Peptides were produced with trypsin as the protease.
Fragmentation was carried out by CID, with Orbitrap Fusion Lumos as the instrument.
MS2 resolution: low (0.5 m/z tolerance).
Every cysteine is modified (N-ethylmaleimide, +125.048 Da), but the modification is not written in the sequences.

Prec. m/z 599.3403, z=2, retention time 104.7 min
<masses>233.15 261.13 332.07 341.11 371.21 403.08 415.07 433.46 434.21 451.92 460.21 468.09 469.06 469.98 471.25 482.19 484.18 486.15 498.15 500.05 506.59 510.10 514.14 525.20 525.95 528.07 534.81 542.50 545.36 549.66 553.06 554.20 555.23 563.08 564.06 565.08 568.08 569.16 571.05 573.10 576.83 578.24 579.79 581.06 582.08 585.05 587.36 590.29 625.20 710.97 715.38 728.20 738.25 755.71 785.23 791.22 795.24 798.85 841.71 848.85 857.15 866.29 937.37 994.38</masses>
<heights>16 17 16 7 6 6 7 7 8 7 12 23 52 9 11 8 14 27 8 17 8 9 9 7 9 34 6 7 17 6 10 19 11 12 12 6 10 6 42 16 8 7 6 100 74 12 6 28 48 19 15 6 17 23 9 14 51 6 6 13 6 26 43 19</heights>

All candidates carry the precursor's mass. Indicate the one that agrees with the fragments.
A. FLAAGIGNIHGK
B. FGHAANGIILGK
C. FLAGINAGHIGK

(A)
The matched b and y ions number 18 for A, 5 for B and 10 for C.

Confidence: 99%
Annotated peaks:
- 233.15: a2
- 261.13: b2
- 332.07: b3
- 341.11: y3
- 403.08: b4
- 460.21: b5
- 469.06: y10++
- 568.08: y5
- 573.10: b6
- 590.29: p-H2O++
- 625.20: y6
- 738.25: y7
- 795.24: y8
- 866.29: y9
- 937.37: y10
- 994.38: b10